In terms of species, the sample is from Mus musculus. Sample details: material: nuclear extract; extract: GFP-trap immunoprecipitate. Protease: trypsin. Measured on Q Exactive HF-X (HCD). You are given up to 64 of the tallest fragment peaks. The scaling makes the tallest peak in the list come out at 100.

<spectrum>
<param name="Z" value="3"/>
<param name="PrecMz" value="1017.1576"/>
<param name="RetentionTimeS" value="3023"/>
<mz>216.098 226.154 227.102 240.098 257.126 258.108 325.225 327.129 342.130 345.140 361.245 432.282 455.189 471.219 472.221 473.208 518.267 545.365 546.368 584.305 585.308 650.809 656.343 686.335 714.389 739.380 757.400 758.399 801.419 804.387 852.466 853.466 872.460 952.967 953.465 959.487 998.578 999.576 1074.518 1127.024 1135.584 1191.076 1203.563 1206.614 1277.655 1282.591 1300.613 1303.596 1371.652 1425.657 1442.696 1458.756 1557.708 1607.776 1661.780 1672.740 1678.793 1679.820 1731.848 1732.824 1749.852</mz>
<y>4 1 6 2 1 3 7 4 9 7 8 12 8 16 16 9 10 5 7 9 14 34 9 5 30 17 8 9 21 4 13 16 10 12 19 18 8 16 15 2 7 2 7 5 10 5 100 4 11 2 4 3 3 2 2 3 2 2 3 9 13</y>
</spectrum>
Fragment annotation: 216.098 b2, 226.154 internal KP, 227.102 internal PE, 240.098 internal EQ-H2O, 257.126 internal QQ, 258.108 internal EQ, 325.225 internal PVK, 327.129 b3-H2O, 342.130 internal PED, 345.140 b3, 455.189 b4-H2O, 518.267 y4, 650.809 y12++, 686.335 y13++, 714.389 y6, 801.419 y7, 804.387 b15++, 872.460 y8, 959.487 y9, 1074.518 y10, 1127.024 y22++, 1191.076 y23++, 1203.563 y11, 1282.591 y12-H2O, 1300.613 y12, 1371.652 y13, 1425.657 y14-NH3, 1442.696 y14, 1557.708 y15, 1607.776 b15, 1661.780 b16-NH3, 1672.740 y16, 1678.793 b16, 1731.848 b17-H2O, 1732.824 b17-NH3, 1749.852 b17
Interpretation: QSEQPVKPVGPVMDDAAPEDSASPVSQQR
Reliability: confident
Other possibilities: none
PTMs: none
Elemental formula: C127H205N37O48S
Calculated mass: 3048.4458 Da
Error: +1.7 ppm
Bonds covered: 16 of 28
Order taken from the database: Q1-S2, Q4-V6, P8-M13, P24-V25, S26-R29